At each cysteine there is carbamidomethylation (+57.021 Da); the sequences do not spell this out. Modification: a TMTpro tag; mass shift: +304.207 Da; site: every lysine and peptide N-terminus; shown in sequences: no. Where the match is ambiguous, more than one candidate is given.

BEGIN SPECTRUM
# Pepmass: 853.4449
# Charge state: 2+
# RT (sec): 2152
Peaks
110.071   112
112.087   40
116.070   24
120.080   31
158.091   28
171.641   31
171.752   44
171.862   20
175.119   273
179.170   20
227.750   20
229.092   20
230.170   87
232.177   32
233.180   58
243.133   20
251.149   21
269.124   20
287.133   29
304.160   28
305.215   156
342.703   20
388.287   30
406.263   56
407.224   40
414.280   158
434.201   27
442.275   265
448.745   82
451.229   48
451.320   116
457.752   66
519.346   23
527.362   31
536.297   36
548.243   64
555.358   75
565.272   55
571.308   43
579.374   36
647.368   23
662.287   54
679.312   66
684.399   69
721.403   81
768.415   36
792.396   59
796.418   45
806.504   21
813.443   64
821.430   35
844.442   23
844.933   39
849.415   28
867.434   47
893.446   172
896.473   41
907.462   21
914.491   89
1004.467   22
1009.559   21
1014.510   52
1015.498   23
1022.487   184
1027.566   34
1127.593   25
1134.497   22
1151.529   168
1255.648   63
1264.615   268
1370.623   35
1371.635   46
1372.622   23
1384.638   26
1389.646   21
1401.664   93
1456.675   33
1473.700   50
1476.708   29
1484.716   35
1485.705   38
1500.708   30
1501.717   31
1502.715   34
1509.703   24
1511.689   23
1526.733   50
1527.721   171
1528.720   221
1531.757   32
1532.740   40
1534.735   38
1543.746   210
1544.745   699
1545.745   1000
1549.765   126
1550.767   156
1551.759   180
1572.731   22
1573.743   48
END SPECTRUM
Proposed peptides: {"HLEETINNFER": "99%"}
Modified residues: only the fixed ones
Elemental formula: C68[13C]7H117N19[15N]2O24
Calculated mass: 1704.8756 Da
Mass error: -0.2 ppm
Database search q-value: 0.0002
Protein: CBY1-interacting BAR domain-containing protein 1 (CIBAR1, A1XBS5)
Taxon: Homo sapiens
Fragment ions: 110.071 -> H immonium; 112.087 -> R-NH3 immonium; 120.080 -> F immonium; 158.091 -> y(1)-NH3; 175.119 -> y(1); 287.133 -> y(2)-NH3; 304.160 -> y(2); 305.215 -> cleaved tag; 414.280 -> a(1); 434.201 -> y(3)-NH3; 442.275 -> b(1); 448.745 -> b(5)-H2O²⁺; 451.229 -> y(3); 457.752 -> b(5)²⁺; 527.362 -> a(2); 548.243 -> y(4)-NH3; 555.358 -> b(2); 565.272 -> y(4); 571.308 -> b(7)²⁺; 662.287 -> y(5)-NH3; 679.312 -> y(5); 684.399 -> b(3); 792.396 -> y(6); 813.443 -> b(4); 844.442 -> precursor-H2O²⁺; 844.933 -> precursor-NH3²⁺; 893.446 -> y(7); 896.473 -> b(5)-H2O; 914.491 -> b(5); 1004.467 -> y(8)-H2O; 1009.559 -> b(6)-H2O; 1022.487 -> y(8); 1027.566 -> b(6); 1134.497 -> y(9)-NH3; 1151.529 -> y(9); 1255.648 -> b(8); 1264.615 -> y(10); 1531.757 -> b(10)

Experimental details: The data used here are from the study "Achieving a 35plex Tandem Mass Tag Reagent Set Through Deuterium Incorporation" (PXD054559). Taxon: Homo sapiens. Conditions of this sample: material: cells. Protease used: trypsin. Fragmentation mode: HCD.